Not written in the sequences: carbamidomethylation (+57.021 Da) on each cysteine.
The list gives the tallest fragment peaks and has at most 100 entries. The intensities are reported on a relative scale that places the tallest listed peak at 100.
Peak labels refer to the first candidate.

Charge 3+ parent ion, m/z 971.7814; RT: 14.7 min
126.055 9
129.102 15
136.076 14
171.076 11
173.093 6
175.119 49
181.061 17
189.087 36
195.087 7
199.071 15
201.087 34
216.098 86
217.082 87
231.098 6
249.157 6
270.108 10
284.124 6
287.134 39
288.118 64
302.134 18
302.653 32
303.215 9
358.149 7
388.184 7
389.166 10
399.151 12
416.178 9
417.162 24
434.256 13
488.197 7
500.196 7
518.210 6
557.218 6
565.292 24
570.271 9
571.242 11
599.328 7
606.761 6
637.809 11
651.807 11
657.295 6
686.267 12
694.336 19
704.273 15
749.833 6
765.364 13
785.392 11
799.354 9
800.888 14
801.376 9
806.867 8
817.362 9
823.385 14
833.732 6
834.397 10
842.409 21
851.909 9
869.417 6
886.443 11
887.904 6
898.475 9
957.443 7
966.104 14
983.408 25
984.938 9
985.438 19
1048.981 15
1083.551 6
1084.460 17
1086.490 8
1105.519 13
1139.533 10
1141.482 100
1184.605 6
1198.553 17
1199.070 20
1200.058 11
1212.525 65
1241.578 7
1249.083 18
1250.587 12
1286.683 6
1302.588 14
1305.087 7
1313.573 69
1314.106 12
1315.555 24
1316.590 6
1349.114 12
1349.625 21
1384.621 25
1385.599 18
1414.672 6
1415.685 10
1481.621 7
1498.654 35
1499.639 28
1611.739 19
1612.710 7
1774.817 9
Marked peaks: y1 = 175.12; y2 = 303.22; y3 = 434.26; y4 = 565.29; y5 = 694.34; y6 = 823.39; y7 = 983.41; y8 = 1084.46; y9 = 1141.48; y9^2 = 571.24; y10 = 1212.53; y10^2 = 606.76; y11 = 1313.57; y11^2 = 657.30; y12 = 1384.62; y13 = 1498.65; y13^2 = 749.83; y14 = 1611.74; y15 = 1774.82; y15^2 = 887.90; y17^2 = 984.94; y18^2 = 1048.98; y19^2 = 1105.52; y21^2 = 1198.55; y22^2 = 1249.08; y24^2 = 1349.11; b2 = 217.08; b3 = 288.12; b4 = 417.16; b5 = 518.21; b7 = 704.27; b8 = 817.36; b11 = 1139.53; b11^2 = 570.27; b12 = 1302.59; b12^2 = 651.81; b13 = 1415.69; b14^2 = 765.36; b15^2 = 800.89; y13-NH3 = 1481.62; y23-NH3^2 = 1305.09; b2-H2O = 199.07; b3-H2O = 270.11; b4-H2O = 399.15; b5-H2O = 500.20; b6-H2O = 557.22; b7-H2O = 686.27; b8-H2O = 799.35; b10-NH3 = 985.44; b16-H2O^2 = 842.41; b19-NH3^2 = 957.44; a2 = 189.09; a4 = 389.17; p-NH3^3 = 966.10; internal AT = 173.09; internal GH = 195.09; internal Q[Deamidated]A = 201.09; internal ET = 231.10; internal AET-H2O = 284.12; internal NAT = 287.13; internal AET = 302.13; internal GHY = 358.15; immonium Y = 136.08; y24^2 M+1 = 1349.63
Best match: SQ[Deamidated]AETGEIKGHYLNATAGTCEEMMKR
Certainty: uncertain

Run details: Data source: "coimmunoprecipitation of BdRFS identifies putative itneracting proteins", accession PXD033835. The specimen is from Brachypodium distachyon. Sample details: material: leaf; health: healthy; extract: co-immunoprecipitation eluate, in-gel trypsin digest. Proteolytic enzyme: trypsin. Instrument: Q Exactive HF; fragmentation: HCD.